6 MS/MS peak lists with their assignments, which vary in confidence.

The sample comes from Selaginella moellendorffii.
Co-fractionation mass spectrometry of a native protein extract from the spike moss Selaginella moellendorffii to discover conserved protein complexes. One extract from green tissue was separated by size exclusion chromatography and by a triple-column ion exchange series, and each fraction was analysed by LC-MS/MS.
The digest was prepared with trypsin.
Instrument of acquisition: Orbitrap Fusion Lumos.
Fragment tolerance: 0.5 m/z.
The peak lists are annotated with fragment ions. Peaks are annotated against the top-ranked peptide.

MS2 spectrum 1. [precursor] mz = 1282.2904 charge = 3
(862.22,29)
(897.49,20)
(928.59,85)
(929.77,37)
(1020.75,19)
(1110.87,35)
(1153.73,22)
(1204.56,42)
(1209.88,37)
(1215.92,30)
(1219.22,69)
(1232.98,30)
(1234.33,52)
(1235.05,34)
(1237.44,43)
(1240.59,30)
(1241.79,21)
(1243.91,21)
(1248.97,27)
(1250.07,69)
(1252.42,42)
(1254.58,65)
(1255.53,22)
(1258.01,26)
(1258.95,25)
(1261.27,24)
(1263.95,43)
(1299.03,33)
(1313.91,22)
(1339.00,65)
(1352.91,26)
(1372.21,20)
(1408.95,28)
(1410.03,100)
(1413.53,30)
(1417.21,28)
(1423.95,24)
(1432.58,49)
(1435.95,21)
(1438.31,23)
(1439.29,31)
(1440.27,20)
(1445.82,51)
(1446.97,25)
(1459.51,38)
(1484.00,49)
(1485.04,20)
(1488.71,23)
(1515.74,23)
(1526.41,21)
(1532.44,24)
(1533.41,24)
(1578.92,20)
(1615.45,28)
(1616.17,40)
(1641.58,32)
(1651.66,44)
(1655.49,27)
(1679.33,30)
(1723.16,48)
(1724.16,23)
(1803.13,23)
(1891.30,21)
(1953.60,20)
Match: unknown

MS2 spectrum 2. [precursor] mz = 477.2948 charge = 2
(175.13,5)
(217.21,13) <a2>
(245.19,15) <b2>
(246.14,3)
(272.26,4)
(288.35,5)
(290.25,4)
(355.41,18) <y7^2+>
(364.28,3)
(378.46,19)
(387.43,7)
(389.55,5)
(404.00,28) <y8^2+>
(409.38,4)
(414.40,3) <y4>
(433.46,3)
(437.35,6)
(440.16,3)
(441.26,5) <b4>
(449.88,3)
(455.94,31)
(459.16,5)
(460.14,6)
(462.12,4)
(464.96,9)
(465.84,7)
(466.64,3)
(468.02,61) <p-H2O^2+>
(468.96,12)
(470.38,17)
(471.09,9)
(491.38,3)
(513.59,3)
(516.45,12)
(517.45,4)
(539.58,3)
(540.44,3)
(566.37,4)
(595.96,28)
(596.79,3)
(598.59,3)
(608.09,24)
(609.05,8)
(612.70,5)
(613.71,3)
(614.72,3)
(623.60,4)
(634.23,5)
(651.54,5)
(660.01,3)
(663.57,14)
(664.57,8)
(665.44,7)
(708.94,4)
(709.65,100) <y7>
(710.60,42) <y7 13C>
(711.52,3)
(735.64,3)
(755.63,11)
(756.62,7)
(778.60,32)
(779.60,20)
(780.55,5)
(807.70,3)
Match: FPPVVAPVK
Confidence in the match: 90%
Competing matches: none
Mods: none
Elemental formula: C48H76N10O10
Monoisotopic mass: 952.5746 Da
Matched intensity: 41%
Cleavages seen: 4 of 8

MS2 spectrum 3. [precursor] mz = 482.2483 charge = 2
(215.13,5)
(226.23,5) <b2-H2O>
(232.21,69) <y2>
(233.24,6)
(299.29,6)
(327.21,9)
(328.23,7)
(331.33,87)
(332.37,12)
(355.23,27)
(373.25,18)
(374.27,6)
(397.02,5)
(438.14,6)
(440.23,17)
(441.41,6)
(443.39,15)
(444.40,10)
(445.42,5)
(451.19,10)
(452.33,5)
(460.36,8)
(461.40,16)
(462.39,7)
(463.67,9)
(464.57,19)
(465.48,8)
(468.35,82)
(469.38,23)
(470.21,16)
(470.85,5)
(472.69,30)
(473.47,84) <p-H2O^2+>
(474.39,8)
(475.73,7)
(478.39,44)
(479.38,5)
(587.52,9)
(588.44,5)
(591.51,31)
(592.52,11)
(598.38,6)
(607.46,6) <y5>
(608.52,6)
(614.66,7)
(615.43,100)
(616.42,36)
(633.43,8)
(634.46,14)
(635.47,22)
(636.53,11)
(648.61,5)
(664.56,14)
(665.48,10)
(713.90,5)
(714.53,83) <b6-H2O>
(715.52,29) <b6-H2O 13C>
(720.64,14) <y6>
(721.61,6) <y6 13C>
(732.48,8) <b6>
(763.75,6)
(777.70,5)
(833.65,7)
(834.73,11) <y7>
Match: ENIIFDGR
Confidence in the match: 65%
Competing matches: something else (35%)

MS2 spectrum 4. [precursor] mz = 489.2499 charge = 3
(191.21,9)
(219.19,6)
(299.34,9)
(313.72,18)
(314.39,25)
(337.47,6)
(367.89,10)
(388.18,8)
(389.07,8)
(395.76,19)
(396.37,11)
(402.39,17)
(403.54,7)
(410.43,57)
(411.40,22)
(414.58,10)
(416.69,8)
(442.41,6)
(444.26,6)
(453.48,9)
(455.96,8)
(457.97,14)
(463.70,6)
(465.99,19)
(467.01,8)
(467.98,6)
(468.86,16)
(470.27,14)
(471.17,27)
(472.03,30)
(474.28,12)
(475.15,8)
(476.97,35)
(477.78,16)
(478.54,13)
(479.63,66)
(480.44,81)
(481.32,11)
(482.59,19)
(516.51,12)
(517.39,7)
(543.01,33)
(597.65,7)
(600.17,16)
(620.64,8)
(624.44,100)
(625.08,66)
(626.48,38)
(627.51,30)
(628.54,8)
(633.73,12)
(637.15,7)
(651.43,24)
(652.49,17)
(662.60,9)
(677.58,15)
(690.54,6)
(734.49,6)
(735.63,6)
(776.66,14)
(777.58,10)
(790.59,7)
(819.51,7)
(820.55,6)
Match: no confident match

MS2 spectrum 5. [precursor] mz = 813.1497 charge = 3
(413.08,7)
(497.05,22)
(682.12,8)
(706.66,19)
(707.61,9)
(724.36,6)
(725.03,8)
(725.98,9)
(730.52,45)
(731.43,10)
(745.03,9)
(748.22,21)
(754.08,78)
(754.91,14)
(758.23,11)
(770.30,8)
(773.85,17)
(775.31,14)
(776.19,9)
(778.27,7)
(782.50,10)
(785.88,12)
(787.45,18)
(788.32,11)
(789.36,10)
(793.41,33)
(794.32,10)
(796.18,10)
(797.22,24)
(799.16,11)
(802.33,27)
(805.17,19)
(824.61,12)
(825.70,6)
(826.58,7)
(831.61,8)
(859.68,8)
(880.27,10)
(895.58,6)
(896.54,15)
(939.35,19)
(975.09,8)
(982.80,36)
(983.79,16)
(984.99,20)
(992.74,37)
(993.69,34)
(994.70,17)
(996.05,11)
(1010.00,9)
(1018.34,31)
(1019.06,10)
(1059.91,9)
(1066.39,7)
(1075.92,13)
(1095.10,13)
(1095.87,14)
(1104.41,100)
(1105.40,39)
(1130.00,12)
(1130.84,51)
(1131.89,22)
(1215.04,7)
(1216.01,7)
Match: not identified

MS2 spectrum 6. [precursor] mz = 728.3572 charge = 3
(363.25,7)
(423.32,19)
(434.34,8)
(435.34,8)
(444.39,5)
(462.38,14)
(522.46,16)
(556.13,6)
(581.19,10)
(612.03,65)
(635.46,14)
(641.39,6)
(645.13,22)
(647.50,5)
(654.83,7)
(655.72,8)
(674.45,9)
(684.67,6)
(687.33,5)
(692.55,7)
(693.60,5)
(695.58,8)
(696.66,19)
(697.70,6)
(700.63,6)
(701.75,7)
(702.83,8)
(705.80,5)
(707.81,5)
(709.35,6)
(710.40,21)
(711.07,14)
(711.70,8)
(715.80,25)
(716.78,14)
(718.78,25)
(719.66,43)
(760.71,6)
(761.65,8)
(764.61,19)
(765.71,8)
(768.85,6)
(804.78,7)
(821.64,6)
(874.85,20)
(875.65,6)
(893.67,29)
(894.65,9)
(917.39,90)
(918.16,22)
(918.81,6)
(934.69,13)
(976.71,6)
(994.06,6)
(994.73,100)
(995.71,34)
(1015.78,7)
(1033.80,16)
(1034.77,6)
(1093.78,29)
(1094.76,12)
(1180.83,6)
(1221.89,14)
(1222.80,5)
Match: unidentified